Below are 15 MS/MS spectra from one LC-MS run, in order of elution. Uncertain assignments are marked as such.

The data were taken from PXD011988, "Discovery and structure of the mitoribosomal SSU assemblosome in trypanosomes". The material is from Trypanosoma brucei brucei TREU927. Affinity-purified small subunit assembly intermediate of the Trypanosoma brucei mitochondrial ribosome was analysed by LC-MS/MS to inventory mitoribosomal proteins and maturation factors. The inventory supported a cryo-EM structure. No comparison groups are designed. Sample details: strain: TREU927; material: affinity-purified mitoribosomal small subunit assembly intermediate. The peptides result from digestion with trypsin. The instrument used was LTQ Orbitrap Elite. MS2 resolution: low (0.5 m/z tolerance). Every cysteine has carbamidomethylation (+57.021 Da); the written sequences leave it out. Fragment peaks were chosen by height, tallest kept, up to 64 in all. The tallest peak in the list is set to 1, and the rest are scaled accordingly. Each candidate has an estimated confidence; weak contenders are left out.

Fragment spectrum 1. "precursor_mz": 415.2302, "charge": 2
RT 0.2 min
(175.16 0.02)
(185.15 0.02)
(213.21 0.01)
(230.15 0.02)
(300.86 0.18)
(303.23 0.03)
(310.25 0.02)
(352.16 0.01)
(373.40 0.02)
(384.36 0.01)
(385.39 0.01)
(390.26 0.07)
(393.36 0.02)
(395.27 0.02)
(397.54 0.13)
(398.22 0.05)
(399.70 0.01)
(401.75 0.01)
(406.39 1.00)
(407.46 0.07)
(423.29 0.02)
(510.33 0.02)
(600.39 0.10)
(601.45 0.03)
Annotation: [(175.16, "y1"), (303.23, "y2"), (390.26, "y3"), (600.39, "y5"), (300.86, "y5++"), (230.15, "b2"), (310.25, "b3-NH3"), (510.33, "b5-NH3"), (406.39, "precursor-H2O++"), (601.45, "y5 isotope")]
Candidates:
1) QTPLSQR [more likely than not]

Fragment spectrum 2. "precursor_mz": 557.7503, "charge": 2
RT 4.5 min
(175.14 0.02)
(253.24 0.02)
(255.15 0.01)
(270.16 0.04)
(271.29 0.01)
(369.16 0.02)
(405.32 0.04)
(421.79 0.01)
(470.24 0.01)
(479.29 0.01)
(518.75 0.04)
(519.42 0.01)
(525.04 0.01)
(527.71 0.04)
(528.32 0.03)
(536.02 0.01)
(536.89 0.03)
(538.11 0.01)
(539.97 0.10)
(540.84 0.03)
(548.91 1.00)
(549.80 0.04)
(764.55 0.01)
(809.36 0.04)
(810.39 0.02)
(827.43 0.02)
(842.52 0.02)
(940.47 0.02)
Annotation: none
Candidates: unassigned

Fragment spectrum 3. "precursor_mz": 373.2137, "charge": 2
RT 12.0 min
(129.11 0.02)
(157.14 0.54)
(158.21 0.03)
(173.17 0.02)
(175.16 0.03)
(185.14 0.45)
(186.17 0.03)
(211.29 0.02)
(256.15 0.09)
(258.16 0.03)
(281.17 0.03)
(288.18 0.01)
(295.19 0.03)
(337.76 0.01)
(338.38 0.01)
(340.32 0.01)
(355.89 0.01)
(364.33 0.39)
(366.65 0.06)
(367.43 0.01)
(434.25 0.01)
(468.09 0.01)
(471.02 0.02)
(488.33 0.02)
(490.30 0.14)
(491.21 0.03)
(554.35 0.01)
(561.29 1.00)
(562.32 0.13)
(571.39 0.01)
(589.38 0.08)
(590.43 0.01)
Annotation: [(175.16, "y1"), (490.30, "y4"), (561.29, "y5"), (281.17, "y5++"), (185.14, "b2"), (256.15, "b3"), (157.14, "a2 or y1-H2O"), (364.33, "precursor-H2O++"), (491.21, "y4 isotope"), (562.32, "y5 isotope")]
Candidates:
1) ALADSLR [highly likely]
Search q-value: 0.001
Stretches of unproven order: A1-L2, D4-L6

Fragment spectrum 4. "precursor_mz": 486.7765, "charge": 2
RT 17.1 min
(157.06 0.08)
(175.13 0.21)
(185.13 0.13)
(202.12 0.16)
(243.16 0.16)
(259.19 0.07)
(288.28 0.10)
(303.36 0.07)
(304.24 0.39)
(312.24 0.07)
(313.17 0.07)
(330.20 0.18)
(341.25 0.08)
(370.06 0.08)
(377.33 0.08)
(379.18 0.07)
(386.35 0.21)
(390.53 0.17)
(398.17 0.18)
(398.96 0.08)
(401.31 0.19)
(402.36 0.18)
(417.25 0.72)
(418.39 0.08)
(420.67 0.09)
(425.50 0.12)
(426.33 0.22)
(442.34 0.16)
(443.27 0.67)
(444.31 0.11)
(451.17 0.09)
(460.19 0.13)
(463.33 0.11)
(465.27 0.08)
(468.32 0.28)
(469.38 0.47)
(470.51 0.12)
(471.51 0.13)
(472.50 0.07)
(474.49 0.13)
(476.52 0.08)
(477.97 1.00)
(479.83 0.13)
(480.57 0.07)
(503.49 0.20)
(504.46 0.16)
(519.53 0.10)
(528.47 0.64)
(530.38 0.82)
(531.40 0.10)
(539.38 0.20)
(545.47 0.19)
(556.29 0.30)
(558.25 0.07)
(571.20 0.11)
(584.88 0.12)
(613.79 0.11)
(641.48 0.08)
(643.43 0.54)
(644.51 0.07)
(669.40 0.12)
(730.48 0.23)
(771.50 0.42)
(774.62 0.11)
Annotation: [(175.13, "y1"), (304.24, "y2"), (417.25, "y3"), (530.38, "y4"), (643.43, "y5"), (771.50, "y6"), (386.35, "y6++"), (202.12, "b2"), (330.20, "b3"), (443.27, "b4"), (556.29, "b5"), (669.40, "b6"), (157.06, "y1-H2O"), (185.13, "b2-NH3"), (312.24, "b3-H2O"), (313.17, "b3-NH3"), (641.48, "a6"), (477.97, "precursor-H2O++"), (418.39, "y3 isotope"), (444.31, "b4 isotope"), (531.40, "y4 isotope"), (644.51, "y5 isotope")]
Candidates:
1) SNQLLIER [highly likely]
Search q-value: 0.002
Stretches of unproven order: S1-N2

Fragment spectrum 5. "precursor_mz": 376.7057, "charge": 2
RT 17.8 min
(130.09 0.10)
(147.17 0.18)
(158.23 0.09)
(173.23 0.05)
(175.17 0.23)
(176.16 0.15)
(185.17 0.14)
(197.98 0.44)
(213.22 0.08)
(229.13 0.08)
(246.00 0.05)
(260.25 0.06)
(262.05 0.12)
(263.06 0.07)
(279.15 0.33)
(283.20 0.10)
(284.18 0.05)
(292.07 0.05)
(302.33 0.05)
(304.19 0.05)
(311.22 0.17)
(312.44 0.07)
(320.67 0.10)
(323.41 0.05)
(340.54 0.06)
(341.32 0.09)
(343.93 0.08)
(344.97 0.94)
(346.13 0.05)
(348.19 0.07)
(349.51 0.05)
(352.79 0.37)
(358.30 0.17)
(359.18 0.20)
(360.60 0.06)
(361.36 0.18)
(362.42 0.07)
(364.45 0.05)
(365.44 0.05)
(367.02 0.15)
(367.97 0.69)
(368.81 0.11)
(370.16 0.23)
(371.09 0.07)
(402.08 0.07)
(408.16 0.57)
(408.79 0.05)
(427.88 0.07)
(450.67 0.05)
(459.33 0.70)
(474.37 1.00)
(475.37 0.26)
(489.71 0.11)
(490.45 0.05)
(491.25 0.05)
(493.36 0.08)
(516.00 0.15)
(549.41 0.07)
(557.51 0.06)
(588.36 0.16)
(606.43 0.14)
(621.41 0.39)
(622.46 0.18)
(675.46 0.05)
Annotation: none
Candidates: unknown

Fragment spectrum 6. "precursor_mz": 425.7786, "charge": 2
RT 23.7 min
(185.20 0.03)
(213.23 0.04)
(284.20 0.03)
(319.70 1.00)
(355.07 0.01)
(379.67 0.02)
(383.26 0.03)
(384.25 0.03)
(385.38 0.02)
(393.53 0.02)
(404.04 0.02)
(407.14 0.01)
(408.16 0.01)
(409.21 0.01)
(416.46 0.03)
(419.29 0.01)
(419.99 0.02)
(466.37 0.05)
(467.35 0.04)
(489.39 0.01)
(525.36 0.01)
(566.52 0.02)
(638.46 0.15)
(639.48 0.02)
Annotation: [(638.46, "y6"), (319.70, "y6++"), (213.23, "b2"), (466.37, "b5"), (185.20, "a2"), (639.48, "y6 isotope")]
Candidates:
1) VLPGVIPR [about even]

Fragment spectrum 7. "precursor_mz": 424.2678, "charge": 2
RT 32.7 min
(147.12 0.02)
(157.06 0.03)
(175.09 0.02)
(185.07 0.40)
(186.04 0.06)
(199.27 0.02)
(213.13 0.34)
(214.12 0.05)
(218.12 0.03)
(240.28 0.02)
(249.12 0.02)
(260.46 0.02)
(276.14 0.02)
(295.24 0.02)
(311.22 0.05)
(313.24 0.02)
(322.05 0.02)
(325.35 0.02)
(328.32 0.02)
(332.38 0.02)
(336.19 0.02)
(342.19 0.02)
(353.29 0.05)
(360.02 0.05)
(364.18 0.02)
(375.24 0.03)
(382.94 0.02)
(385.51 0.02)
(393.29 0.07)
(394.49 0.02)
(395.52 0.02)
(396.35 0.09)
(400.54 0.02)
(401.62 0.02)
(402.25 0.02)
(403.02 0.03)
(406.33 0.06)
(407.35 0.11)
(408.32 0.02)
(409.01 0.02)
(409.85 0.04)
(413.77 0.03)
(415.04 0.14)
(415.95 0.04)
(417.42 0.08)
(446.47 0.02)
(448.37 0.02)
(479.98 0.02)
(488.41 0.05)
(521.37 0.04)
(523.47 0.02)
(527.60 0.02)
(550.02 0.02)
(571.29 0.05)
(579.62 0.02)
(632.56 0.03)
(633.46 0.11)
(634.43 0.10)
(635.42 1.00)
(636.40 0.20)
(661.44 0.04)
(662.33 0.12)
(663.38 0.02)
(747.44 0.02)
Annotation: [(375.24, "y3"), (488.41, "y4"), (635.42, "y5"), (213.13, "b2"), (185.07, "a2"), (332.38, "a3"), (415.04, "precursor-H2O++"), (636.40, "y5 isotope")]
Candidates:
1) LVFLVEK [about even]

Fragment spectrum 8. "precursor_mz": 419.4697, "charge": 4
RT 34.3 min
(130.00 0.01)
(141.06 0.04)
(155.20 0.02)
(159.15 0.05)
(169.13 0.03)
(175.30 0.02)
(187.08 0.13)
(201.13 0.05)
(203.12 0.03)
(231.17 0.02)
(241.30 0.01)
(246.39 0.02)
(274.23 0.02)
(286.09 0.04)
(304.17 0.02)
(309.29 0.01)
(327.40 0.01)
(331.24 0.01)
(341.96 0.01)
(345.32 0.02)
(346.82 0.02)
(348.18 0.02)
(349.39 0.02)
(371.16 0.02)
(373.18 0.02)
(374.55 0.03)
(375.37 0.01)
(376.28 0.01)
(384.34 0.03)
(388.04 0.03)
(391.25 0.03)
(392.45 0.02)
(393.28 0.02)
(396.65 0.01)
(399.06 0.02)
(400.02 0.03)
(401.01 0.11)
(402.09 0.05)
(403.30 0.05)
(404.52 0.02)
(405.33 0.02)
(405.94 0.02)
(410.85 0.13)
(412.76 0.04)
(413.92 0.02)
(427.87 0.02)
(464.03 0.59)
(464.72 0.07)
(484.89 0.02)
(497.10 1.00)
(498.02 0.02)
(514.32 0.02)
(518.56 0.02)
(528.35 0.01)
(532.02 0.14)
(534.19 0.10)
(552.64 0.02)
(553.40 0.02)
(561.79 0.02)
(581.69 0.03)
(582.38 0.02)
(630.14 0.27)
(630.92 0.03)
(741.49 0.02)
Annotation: [(741.49, "y6"), (532.02, "y9++"), (630.14, "y11++"), (464.03, "y12+++"), (497.10, "y13+++"), (187.08, "b2"), (286.09, "b3"), (534.19, "y14-H2O+++"), (169.13, "b2-H2O"), (159.15, "a2")]
Candidates:
1) GEVMPVAHLMQHLGR [almost certain]
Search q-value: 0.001
Stretches of unproven order: G1-E2, P5-V6, A7-L9, M10-R15

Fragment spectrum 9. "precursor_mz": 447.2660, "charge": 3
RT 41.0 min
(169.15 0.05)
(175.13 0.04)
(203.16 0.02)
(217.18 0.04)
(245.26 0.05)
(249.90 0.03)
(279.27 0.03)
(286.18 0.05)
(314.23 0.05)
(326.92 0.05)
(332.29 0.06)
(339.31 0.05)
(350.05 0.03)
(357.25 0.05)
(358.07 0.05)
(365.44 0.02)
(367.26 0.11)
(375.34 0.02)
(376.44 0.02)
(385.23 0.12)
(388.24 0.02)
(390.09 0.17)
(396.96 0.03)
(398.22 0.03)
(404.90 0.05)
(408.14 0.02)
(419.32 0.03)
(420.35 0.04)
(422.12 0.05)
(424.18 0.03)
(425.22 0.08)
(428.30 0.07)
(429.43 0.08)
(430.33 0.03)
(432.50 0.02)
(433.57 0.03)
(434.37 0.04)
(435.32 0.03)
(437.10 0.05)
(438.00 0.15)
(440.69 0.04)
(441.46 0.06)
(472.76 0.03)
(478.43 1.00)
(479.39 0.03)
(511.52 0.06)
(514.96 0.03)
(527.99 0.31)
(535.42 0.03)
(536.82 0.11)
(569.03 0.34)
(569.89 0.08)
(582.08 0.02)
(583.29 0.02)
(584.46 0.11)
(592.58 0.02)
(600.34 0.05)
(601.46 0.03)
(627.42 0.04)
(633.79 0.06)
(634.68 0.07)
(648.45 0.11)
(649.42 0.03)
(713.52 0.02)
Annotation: [(175.13, "y1"), (478.43, "y8++"), (527.99, "y9++"), (584.46, "y10++"), (390.09, "y10+++"), (286.18, "b3"), (385.23, "b4"), (367.26, "b4-H2O")]
Candidates:
1) GDLVFRPPLGIR [highly likely]
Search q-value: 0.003
Stretches of unproven order: G1-D2, F5-I11

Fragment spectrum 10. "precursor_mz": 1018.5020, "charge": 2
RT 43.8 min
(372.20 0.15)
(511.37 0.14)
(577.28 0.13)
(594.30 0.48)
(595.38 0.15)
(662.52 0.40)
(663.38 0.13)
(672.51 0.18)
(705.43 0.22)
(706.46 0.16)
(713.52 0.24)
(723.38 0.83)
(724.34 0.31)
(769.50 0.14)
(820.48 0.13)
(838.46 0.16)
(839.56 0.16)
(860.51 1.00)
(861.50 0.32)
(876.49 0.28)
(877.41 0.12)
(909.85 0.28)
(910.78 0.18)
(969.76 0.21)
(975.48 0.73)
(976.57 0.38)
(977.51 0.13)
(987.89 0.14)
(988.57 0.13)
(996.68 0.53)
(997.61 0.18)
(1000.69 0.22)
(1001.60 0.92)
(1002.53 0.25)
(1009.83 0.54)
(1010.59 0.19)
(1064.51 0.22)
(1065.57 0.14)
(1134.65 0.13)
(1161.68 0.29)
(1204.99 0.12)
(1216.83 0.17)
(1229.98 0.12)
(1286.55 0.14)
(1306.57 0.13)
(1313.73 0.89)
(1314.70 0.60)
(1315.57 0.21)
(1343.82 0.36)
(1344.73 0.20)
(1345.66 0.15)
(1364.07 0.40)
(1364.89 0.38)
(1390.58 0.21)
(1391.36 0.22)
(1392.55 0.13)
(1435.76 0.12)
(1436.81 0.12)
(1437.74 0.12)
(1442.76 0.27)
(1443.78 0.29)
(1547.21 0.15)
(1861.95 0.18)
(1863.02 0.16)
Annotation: none
Candidates: not identified

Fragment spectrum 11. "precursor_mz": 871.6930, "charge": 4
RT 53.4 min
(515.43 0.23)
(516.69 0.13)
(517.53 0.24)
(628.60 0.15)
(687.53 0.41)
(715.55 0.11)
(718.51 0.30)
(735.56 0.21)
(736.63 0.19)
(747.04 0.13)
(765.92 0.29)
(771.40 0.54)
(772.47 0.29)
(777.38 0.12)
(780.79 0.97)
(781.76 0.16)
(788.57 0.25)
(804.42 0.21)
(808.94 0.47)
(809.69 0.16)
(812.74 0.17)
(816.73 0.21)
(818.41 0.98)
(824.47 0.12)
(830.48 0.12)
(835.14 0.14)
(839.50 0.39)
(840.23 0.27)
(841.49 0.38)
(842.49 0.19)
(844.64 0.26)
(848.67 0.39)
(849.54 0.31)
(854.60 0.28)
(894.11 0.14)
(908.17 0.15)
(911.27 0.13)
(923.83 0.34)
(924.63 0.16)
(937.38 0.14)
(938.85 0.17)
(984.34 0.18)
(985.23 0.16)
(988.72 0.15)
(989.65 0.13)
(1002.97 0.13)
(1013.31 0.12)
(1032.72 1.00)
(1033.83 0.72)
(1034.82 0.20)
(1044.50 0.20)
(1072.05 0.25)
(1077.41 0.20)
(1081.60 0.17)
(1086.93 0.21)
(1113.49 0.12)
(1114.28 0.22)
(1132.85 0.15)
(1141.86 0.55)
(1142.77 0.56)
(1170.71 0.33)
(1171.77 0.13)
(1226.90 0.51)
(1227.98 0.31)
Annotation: none
Candidates: not identified

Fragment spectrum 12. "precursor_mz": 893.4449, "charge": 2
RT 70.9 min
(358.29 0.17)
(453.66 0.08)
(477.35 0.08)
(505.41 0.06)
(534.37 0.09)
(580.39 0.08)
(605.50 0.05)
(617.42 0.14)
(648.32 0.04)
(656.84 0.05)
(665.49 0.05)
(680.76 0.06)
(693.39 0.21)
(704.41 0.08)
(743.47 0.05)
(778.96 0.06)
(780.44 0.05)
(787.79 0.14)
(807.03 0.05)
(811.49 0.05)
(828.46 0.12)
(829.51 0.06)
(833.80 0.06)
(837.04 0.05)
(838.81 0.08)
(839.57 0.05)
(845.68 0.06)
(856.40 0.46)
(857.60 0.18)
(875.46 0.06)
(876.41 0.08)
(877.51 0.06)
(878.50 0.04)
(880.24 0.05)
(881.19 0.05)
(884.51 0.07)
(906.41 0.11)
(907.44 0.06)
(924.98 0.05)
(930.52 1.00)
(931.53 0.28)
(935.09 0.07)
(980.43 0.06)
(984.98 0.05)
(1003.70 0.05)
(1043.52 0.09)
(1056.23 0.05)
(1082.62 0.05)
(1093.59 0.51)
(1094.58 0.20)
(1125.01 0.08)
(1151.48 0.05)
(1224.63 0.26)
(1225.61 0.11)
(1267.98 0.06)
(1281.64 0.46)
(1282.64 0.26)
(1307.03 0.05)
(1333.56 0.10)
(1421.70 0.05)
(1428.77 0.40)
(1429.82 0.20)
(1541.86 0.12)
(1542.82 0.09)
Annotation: none
Candidates: none found

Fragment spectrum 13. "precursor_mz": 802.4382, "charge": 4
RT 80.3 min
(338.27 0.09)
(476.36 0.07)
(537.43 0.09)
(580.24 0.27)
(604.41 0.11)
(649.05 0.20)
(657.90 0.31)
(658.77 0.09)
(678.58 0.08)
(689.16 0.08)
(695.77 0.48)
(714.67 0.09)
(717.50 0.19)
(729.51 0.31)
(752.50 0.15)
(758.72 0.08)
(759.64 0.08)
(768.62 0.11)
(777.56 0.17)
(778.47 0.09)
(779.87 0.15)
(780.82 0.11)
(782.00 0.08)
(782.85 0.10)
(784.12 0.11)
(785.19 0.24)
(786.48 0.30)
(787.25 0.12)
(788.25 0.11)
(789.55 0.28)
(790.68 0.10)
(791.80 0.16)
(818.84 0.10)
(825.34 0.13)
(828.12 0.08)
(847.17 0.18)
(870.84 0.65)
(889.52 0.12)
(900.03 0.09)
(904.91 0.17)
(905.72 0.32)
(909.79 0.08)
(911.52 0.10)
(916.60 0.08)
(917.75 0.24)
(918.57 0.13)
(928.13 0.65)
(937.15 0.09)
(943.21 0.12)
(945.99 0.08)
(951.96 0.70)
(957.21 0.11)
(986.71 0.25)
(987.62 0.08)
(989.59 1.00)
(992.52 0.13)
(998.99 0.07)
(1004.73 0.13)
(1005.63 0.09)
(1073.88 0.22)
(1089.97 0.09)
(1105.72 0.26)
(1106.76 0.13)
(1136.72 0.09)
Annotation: [(476.36, "y4"), (604.41, "y5"), (717.50, "y6"), (1004.73, "y9"), (1105.72, "y10"), (678.58, "y12++"), (1089.97, "y20++"), (828.12, "y22+++"), (847.17, "y23+++"), (870.84, "y24+++"), (928.13, "y26+++"), (951.96, "y27+++"), (989.59, "y28+++"), (338.27, "b3-NH3"), (917.75, "y8 or b18-H2O++"), (1005.63, "y9 isotope"), (1106.76, "y10 isotope")]
Candidates:
1) QLIAGDAGFRHEVSTVLGHLTSTVLQIESK [highly likely]
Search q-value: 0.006
Stretches of unproven order: Q1-L2, G5-D6, F9-R10, H11-G18, H19-L20, S22-V24, I27-K30

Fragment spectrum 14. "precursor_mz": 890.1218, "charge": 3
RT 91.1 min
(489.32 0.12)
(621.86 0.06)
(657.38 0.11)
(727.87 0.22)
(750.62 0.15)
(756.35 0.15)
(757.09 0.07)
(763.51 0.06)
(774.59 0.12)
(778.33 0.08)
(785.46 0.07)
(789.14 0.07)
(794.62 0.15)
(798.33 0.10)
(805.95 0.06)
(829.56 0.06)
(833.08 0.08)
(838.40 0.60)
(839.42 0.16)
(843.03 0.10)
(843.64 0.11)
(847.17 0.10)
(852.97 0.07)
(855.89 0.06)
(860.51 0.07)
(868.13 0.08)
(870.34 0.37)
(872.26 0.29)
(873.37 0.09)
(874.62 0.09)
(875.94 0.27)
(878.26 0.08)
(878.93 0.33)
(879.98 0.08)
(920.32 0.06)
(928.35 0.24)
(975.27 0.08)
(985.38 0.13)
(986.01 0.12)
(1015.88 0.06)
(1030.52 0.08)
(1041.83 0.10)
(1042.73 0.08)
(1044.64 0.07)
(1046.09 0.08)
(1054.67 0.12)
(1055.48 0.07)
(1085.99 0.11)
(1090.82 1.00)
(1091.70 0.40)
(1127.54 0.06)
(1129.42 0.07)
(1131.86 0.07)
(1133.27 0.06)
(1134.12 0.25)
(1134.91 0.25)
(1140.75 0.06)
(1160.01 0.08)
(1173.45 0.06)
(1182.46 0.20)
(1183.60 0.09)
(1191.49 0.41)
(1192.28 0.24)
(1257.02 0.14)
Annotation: none
Candidates: not identified

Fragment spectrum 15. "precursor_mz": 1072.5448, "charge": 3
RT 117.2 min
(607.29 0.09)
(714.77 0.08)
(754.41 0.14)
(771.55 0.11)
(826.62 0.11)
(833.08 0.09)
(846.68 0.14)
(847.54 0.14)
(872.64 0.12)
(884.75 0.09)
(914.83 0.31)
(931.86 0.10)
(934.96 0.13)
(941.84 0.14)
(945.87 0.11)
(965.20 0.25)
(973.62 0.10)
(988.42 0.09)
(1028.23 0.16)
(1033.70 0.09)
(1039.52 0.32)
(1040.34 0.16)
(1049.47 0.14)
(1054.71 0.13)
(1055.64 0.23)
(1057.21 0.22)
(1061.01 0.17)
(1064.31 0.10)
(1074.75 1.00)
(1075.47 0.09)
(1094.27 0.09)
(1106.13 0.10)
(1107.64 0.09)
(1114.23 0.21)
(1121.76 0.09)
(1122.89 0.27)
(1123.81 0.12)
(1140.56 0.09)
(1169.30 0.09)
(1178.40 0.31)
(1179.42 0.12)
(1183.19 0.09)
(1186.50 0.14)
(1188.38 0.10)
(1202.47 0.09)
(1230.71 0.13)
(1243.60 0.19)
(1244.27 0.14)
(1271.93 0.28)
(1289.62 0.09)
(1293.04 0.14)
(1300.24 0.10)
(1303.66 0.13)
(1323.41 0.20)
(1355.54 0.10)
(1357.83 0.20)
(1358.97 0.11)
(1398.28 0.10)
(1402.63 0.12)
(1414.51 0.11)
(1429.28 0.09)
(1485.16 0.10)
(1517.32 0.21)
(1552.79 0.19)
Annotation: none
Candidates: none found